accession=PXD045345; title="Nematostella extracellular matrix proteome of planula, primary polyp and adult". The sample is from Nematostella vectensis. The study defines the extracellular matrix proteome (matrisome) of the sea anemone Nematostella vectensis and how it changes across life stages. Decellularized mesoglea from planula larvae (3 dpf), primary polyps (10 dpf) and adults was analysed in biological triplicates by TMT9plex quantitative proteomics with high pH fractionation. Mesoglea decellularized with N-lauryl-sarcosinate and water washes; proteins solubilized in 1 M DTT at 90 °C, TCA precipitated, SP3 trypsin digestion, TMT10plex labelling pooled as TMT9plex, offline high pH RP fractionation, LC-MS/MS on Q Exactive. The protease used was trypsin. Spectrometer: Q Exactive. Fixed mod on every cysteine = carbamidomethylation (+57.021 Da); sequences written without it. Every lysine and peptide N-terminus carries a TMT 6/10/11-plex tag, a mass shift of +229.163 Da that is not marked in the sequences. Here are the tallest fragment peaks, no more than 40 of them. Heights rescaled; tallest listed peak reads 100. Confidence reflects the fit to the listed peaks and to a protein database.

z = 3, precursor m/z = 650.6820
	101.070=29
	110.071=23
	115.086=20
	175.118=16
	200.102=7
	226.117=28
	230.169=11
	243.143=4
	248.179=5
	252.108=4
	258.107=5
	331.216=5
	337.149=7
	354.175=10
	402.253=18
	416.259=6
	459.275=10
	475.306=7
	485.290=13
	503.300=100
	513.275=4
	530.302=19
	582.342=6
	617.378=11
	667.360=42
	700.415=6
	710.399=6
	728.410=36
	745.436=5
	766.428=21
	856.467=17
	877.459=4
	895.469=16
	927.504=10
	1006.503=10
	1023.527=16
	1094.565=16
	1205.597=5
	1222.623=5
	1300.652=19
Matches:
1. TATPQQAQEVHNQLR 99%
Elemental formula: C79[13C]4H137N26[15N]O27; Calculated mass: 1949.0282 Da; Error: -2.1 ppm; Matched intensity: 87%; Bond coverage: 12 of 14; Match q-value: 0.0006; From protein: Triosephosphate isomerase (NEMVEDRAFT_v1g166299, A7S4D2); Protein positions: 174-188; Protein's organism: Nematostella vectensis; Order taken from the database: P4-Q5, Q13-L14
Fragment annotation:
y1: 175.118
y3: 416.259
y4: 530.302
y5: 667.360
y6: 766.428
y7: 895.469
y8: 1023.527
y9: 1094.565
y10: 1222.623
b1: 331.216
b2: 402.253
b3: 503.300
b5: 728.410
b6: 856.467
b7: 927.504
y4-NH3: 513.275
y7-H2O: 877.459
y8-NH3: 1006.503
y10-NH3: 1205.597
b3-H2O: 485.290
b4-H2O: 582.342
b5-H2O: 710.399
a3: 475.306
a5: 700.415
internal-QA: 200.102
internal-PQ: 226.117
internal-HN: 252.108
internal-QE: 258.107
internal-PQQ: 354.175
imm Q: 101.070
imm H: 110.071
cleaved tag: 230.169